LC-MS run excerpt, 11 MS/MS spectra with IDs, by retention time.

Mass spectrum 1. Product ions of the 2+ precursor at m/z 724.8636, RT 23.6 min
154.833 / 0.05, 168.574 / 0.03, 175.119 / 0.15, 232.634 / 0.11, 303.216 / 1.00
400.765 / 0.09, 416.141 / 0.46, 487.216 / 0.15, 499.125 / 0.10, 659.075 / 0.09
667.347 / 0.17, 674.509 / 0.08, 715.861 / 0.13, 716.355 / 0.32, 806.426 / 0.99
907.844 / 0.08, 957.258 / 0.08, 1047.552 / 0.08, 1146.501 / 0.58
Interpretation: DENGVKPGPHDKR (probable)
Mods: none
Error: -2.9 ppm
Neutral mass: 1447.713 Da
Assigned peaks:
175.119: y1
303.216: y2
806.426: y7
667.347: y12²⁺
416.141: b4
1146.501: b11
715.861: precursor-H2O²⁺
716.355: precursor-NH3²⁺

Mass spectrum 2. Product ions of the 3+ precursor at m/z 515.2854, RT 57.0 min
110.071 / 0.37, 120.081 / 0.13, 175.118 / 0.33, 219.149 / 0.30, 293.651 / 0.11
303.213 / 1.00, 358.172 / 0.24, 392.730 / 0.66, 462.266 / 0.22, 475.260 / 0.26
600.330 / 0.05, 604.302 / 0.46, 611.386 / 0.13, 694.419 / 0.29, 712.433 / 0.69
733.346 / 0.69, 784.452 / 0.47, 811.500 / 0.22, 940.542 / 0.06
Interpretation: ILREVTVEEGDKR (confident)
Mods: none
Error: -1.4 ppm
Neutral mass: 1542.834 Da
Assigned peaks:
175.118: y1
303.213: y2
475.260: y4
604.302: y5
733.346: y6
611.386: b5
712.433: b6
811.500: b7
940.542: b8
293.651: y5-H2O²⁺
358.172: y6-H2O²⁺
694.419: b6-H2O
462.266: b8-NH3²⁺

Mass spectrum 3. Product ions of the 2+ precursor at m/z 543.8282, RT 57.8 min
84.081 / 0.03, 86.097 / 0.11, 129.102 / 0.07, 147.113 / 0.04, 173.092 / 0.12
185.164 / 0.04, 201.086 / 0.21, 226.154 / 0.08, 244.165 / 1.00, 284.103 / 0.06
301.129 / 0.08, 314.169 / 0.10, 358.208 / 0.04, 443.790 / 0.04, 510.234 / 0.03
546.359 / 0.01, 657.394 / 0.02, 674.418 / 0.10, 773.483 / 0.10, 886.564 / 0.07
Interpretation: AELVQTIGKK (confident)
Mods: none
Error: -2.4 ppm
Neutral mass: 1085.642 Da
Assigned peaks:
147.113: y1
546.359: y5
674.418: y6
773.483: y7
886.564: y8
443.790: y8²⁺
201.086: b2
314.169: b3
129.102: y1-H2O
657.394: y6-NH3
173.092: a2
84.081: immonium K-NH3
86.097: immonium L/I

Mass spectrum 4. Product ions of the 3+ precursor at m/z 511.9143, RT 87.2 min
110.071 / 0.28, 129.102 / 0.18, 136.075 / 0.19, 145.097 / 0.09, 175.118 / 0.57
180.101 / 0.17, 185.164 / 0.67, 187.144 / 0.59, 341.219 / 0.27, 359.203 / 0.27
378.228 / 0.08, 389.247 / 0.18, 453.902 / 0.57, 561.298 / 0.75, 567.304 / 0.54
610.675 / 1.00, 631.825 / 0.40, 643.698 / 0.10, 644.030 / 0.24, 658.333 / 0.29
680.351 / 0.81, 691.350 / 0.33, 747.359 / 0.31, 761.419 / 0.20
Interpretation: AMRDIAEGEGDLTR (probable)
Mods: none
Error: -2.8 ppm
Neutral mass: 1532.721 Da
Assigned peaks:
175.118: y1
389.247: y3
561.298: y5
747.359: y7
658.333: b6

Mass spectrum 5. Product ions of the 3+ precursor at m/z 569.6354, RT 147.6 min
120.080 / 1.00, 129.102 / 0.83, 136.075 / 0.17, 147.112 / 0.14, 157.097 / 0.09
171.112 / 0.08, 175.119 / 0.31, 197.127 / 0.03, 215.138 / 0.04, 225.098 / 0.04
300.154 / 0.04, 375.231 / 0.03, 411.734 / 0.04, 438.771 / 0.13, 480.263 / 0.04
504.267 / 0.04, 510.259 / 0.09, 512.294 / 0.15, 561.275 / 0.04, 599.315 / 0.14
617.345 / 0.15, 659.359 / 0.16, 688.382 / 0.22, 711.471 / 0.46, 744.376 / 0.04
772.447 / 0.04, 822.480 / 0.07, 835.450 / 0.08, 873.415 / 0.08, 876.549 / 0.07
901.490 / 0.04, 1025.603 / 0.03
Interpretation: HSLTAPAQELFHSLR (confident)
Mods: none
Error: -3.3 ppm
Neutral mass: 1705.884 Da
Assigned peaks:
175.119: y1
375.231: y3
512.294: y4
659.359: y5
772.447: y6
901.490: y7
599.315: y10²⁺
225.098: b2
510.259: b5
197.127: LT-H2O internal
215.138: LT internal
120.080: immonium F
Probably co-isolated: AALKEAC[Carbamidomethyl]EFALEVEK (3+), giving y1 147.112, y4 504.267, y5 617.345, y6 688.382, y7 835.450, b8 873.415

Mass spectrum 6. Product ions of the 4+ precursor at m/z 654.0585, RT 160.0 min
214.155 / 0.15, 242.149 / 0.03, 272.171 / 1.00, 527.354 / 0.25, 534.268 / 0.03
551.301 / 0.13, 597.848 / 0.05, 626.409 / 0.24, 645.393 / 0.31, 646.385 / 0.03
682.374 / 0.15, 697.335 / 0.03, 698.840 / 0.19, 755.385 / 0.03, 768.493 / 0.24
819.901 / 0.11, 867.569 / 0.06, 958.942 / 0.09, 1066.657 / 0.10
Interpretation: GMENAHIVRPGYAIEYDYFDPR (probable)
Mods: none
Error: -2.6 ppm
Neutral mass: 2612.205 Da
Assigned peaks:
272.171: y2
534.268: y4
697.335: y5
698.840: b13²⁺
755.385: b14²⁺
819.901: b15²⁺
958.942: b17²⁺

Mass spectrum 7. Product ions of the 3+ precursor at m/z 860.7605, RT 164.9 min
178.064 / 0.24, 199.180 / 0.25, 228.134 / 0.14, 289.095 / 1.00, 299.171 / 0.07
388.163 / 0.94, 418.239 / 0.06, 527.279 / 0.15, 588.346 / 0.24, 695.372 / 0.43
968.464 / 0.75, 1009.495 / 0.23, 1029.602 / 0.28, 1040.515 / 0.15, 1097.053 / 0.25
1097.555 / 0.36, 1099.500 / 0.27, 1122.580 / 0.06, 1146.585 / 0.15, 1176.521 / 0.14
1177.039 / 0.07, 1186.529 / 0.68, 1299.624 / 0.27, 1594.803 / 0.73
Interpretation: C[Carbamidomethyl]QVLGENGKPVVLSMGC[Carbamidomethyl]YGIGVSR (probable)
Mods: carbamidomethylation on C1 and carbamidomethylation on C17
Error: -2.4 ppm
Neutral mass: 2579.260 Da
Assigned peaks:
418.239: y4
588.346: y6
968.464: y9
1099.500: y10
1186.529: y11
1299.624: y12
1594.803: y15
1040.515: y20²⁺
1097.053: y21²⁺
1146.585: y22²⁺
289.095: b2
388.163: b3
228.134: QV internal
1097.555: y21²⁺+i

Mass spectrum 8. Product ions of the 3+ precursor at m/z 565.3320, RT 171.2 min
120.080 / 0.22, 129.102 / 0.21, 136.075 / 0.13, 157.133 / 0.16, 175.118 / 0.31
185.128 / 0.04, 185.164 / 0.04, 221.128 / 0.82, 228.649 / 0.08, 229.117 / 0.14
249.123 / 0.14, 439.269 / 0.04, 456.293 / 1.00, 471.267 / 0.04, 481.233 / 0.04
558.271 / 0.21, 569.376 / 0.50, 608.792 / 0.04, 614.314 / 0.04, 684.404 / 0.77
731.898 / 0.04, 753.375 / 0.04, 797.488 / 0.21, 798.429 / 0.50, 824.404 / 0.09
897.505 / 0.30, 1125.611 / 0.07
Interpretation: ALLKGDAEVLDLPAIR (probable)
Mods: none
Error: -1.9 ppm
Neutral mass: 1692.974 Da
Assigned peaks:
175.118: y1
456.293: y4
228.649: y4²⁺
569.376: y5
684.404: y6
797.488: y7
185.128: b2
798.429: b8
897.505: b9
1125.611: b11
439.269: y4-NH3
157.133: a2
229.117: EV internal

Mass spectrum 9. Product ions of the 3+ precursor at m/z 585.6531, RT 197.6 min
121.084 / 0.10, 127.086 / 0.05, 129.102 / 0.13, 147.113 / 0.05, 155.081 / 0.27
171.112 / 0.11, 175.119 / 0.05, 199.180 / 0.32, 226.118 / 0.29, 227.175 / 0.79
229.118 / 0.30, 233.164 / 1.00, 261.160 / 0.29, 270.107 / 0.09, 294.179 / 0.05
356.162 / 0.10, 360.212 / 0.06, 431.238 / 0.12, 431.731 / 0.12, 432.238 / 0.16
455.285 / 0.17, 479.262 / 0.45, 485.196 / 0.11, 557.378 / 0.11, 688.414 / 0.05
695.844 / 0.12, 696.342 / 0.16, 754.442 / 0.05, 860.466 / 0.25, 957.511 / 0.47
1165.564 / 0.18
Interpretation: EALNGLTVPGDMGLIVR (probable)
Mods: none
Error: -1.2 ppm
Neutral mass: 1753.937 Da
Assigned peaks:
175.119: y1
557.378: y5
688.414: y6
860.466: y8
957.511: y9
479.262: y9²⁺
270.107: PGD internal

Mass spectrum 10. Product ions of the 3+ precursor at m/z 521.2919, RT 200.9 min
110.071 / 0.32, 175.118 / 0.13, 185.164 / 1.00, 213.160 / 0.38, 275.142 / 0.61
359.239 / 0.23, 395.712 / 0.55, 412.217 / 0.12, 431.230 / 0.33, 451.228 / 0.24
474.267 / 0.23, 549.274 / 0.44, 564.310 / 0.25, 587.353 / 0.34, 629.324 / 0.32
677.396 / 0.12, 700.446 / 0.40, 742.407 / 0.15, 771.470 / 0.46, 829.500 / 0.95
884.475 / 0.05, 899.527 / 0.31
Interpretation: [Gln->pyro-Glu]-QSTLHIQAIIDALR (confident)
Mods: cyclisation to pyroglutamate on the N-terminus
Error: -5.4 ppm
Neutral mass: 1560.854 Da
Assigned peaks:
175.118: y1
359.239: y3
474.267: y4
587.353: y5
700.446: y6
771.470: y7
899.527: y8
629.324: b12-NH3²⁺
110.071: immonium H

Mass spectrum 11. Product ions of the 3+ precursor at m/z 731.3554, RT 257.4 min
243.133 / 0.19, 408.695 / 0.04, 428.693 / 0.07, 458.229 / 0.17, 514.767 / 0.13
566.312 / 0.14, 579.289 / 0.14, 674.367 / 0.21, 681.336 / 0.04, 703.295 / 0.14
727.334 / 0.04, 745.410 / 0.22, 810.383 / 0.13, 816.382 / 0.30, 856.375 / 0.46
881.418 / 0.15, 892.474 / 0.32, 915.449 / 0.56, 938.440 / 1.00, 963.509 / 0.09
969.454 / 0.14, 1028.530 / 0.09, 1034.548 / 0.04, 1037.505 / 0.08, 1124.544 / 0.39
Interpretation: QGAAQAAEELVSVGAEDFMLR (confident)
Mods: none
Error: -6.2 ppm
Neutral mass: 2191.044 Da
Assigned peaks:
566.312: y4
681.336: y5
810.383: y6
881.418: y7
938.440: y8
1037.505: y9
1124.544: y10
727.334: b8
856.375: b9
969.454: b10
243.133: EL internal

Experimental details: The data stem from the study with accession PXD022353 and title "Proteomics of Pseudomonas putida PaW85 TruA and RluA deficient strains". The sample comes from Pseudomonas putida KT2440. The sample: strain: PaW85 (KT2440 isogenic); material: whole cells; genotype: rluA deletion; medium: M9 glucose + casamino acids; time: mid-log phase. The peptides result from digestion with trypsin. Measurements were performed with LTQ Orbitrap XL as the instrument.